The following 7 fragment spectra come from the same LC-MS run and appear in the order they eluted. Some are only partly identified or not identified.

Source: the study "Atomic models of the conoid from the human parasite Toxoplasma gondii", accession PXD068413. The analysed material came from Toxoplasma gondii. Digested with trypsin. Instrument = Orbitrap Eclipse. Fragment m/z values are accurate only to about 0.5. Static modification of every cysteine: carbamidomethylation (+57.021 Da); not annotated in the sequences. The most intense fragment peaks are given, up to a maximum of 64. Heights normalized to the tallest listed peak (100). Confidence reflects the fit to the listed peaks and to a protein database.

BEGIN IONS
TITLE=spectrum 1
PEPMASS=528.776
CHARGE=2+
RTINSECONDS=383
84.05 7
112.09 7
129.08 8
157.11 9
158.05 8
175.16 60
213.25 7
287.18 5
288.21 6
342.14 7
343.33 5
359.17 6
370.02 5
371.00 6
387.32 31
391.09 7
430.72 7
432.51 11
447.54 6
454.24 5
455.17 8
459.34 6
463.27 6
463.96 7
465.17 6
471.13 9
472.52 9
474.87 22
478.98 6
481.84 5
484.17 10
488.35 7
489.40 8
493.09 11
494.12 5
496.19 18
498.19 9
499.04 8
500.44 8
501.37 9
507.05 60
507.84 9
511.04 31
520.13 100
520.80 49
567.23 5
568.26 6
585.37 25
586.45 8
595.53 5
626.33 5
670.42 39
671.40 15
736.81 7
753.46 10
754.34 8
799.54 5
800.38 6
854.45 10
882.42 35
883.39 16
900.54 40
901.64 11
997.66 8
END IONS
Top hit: RTEPTPAER
ID confidence: 99%
Calculated monoisotopic mass: 1055.5360 Da | Order not shown by the fragments: P6-A7
Peak annotations: 157.11 y1-H2O, 175.16 y1, 359.17 a3, 387.32 b3, 454.24 y4-H2O, 484.17 b4, 520.13 precursor-H2O^2, 568.26 b5-NH3, 585.37 b5, 586.45 b5 iso1, 670.42 y6, 671.40 y6 iso1, 753.46 b7, 799.54 y7, 882.42 b8, 883.39 b8 iso1, 900.54 y8, 901.64 y8 iso1

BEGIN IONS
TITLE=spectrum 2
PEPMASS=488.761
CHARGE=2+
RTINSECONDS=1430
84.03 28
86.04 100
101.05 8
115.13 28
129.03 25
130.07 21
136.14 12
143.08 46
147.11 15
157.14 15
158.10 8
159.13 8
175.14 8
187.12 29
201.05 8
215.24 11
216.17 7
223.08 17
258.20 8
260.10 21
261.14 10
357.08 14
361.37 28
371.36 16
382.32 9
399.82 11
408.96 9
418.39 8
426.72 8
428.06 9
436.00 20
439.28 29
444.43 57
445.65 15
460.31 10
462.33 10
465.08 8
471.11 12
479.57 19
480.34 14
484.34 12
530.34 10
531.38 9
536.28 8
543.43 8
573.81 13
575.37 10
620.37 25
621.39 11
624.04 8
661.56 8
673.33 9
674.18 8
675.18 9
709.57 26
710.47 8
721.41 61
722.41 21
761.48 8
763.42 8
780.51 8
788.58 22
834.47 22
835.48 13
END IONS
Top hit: AALTCAEIK
ID confidence: 90%
Calculated monoisotopic mass: 975.5059 Da | Order not shown by the fragments: A6-E7
Peak annotations: 86.04 imm L/I, 115.13 a2, 129.03 y1-H2O, 143.08 b2, 147.11 y1, 260.10 y2, 357.08 b4, 361.37 y6^2, 444.43 y8-H2O^2, 460.31 y4, 620.37 y5, 621.39 y5 iso1, 721.41 y6, 722.41 y6 iso1, 834.47 y7, 835.48 y7 iso1

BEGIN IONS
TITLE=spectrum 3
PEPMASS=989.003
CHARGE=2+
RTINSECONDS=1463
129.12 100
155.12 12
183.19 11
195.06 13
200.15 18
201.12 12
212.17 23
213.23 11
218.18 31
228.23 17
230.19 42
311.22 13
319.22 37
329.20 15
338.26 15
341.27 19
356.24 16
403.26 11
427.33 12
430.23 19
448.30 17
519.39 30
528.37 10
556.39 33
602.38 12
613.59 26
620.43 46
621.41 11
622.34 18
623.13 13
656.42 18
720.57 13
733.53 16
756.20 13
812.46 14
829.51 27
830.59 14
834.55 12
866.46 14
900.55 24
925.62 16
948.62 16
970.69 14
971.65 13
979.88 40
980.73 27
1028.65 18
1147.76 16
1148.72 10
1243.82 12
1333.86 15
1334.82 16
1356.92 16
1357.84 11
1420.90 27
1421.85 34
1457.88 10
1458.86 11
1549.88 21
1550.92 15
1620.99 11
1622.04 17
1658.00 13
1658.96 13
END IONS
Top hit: not identified

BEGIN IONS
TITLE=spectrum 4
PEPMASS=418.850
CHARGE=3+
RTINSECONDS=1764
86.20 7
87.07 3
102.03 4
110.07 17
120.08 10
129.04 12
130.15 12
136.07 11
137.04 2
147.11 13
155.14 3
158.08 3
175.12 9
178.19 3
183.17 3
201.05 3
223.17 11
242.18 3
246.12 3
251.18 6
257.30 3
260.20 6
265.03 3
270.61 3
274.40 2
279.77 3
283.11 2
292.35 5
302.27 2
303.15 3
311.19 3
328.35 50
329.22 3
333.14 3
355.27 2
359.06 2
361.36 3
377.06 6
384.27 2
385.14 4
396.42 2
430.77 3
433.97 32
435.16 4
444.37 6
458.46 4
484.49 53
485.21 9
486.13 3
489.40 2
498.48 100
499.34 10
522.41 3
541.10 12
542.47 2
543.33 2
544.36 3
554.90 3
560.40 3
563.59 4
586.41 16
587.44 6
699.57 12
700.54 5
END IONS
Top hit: unknown

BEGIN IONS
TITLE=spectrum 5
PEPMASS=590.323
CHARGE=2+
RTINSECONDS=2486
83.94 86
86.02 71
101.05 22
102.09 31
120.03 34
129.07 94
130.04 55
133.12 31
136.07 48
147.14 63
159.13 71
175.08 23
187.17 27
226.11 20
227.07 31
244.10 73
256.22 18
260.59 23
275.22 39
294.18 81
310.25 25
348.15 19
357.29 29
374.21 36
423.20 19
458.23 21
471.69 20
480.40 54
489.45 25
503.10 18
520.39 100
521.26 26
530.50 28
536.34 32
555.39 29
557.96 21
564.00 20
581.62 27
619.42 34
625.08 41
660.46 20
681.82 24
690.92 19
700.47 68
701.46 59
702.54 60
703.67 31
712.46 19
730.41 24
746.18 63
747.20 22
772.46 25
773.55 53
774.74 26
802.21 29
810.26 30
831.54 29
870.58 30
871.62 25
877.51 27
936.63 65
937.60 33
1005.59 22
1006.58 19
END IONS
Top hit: RSLVEDLGYK
ID confidence: 75%
Peak annotations: 129.07 a1 or y1-H2O, 136.07 imm Y, 147.14 y1, 244.10 b2, 310.25 y2, 357.29 b3, 480.40 y4, 581.62 precursor-H2O^2, 700.47 b6, 870.58 b8, 936.63 y8, 937.60 y8 iso1, 1005.59 y9-H2O or a9

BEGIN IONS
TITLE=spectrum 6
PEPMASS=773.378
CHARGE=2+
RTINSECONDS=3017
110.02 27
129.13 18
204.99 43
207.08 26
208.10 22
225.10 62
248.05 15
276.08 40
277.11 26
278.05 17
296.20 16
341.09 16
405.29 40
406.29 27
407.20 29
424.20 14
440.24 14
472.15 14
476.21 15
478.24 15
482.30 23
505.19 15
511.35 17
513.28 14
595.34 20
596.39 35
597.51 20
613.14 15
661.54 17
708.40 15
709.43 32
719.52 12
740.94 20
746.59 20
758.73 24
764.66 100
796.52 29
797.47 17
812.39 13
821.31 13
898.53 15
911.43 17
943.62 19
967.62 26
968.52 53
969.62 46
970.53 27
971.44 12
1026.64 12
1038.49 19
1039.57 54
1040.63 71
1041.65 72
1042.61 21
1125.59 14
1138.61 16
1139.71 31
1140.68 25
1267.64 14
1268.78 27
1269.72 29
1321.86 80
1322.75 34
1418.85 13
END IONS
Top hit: HSPVVQSLTDCFR
ID confidence: 80%
Peak annotations: 207.08 b2-H2O, 225.10 b2, 482.30 y3, 613.14 y10^2 or b11^2, 661.54 y11^2, 764.66 precursor-H2O^2, 898.53 y7, 1026.64 y8, 1125.59 y9, 1321.86 y11, 1322.75 y11 iso1

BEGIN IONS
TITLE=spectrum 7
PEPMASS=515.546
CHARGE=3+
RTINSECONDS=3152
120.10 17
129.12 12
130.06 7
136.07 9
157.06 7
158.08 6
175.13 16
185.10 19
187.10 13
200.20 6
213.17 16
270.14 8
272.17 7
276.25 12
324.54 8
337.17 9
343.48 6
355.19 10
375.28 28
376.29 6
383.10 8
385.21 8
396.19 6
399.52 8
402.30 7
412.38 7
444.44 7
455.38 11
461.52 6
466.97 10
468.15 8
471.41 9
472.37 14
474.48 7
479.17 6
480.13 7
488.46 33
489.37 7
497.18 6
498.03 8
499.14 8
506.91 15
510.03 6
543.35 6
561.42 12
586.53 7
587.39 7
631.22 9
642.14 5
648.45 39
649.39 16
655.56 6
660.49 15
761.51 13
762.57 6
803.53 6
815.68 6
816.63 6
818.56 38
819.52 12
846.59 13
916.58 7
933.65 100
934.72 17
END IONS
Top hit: no peptide assigned